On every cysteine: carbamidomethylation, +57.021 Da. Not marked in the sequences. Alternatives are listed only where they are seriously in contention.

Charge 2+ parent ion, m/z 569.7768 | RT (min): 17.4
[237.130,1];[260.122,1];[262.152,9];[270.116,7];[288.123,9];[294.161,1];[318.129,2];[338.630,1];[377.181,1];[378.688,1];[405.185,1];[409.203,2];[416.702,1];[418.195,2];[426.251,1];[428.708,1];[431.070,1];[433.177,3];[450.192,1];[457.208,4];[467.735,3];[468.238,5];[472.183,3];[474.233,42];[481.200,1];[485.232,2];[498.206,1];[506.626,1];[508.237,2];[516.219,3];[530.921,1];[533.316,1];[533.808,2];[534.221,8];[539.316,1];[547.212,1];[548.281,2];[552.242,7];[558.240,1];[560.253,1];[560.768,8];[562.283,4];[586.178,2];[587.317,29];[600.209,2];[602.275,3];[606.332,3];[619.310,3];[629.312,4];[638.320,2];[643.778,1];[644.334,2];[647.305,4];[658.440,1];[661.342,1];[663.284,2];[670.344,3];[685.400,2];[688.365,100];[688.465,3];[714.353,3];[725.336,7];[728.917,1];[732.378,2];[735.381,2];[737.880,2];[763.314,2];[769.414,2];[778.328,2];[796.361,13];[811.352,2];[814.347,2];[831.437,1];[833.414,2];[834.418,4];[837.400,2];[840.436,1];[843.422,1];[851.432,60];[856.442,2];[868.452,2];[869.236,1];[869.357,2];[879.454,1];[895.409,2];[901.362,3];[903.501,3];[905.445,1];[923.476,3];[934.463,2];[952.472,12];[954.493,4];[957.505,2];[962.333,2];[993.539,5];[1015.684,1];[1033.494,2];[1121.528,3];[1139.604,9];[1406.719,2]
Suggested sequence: DATYTLPDSR
Chance of being right: 99%
Modified residues: none
Theoretical neutral mass: 1137.5302 Da
Bonds covered: 7 of 9
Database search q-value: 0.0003
Observed mass: 1137.539 Da
Order not fixed by the main ion series: D1-A2, S9-R10
Peak assignments: 260.122 is a3, 262.152 is y2, 288.123 is b3, 294.161 is y5 2+, 377.181 is y3, 433.177 is b4-H2O, 457.208 is y4-NH3, 467.735 is y8-H2O 2+, 474.233 is y4, 534.221 is b5-H2O, 560.768 is parent-H2O 2+, 587.317 is y5, 647.305 is b6-H2O, 670.344 is y6-H2O, 688.365 is y6, 833.414 is y7-H2O, 851.432 is y7, 934.463 is y8-H2O, 952.472 is y8

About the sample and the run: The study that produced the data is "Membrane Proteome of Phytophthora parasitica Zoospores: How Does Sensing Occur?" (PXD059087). Sample: Phytophthora nicotianae. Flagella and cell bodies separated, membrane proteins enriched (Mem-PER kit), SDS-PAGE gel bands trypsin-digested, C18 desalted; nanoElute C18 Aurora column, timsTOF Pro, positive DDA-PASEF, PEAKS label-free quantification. Sample details: material: zoospore flagella membrane fraction; time: zoospore stage; medium: V8 liquid medium, then 2% water agar for 7 days, zoospores released in water; extract: membrane-enriched (Mem-PER), SDS-PAGE gel band in-gel tryptic digest. Digestion was done with trypsin. Recorded on timsTOF Pro.